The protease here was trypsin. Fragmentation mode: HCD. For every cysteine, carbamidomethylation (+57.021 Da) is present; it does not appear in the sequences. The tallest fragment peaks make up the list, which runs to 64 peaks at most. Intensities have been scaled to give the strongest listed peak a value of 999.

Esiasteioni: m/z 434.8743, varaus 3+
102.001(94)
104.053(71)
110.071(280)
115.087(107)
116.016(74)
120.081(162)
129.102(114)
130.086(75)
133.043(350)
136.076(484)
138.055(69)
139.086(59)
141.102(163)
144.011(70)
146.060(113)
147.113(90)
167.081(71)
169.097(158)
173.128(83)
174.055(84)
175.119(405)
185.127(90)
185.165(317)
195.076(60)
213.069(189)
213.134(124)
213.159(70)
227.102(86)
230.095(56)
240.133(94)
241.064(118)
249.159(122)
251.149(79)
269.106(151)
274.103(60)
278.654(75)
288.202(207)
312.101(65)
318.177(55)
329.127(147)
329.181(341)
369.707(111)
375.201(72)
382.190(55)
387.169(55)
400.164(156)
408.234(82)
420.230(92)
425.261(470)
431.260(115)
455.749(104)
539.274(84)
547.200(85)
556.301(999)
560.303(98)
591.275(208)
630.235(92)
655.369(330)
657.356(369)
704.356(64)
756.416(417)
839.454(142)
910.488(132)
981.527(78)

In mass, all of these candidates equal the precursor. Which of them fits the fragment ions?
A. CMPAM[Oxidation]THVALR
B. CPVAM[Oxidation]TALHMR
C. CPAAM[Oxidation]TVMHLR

The answer is C. The b and y ion matches total 2 for A, 3 for B and 11 for C.

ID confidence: secure, 99%
Fragment annotation:
104.053  Imm-M
110.071  Imm-H
133.043  a1
141.102  internal-PA-28
169.097  internal-PA
175.119  y1
213.134  y3^2
230.095  a2
240.133  internal-PAA
251.149  internal-HL
269.106  internal-MH
278.654  y4^2
288.202  y2
329.127  b3
369.707  y6-18^2
382.190  internal-MHL
387.169  internal-PAAM[Oxidation]
400.164  b4
408.234  y3-17
425.261  y3
539.274  y4-17
547.200  b5
556.301  y4
630.235  b6-18
655.369  y5
756.416  y6
839.454  y7-64
910.488  y8-64
981.527  y9-64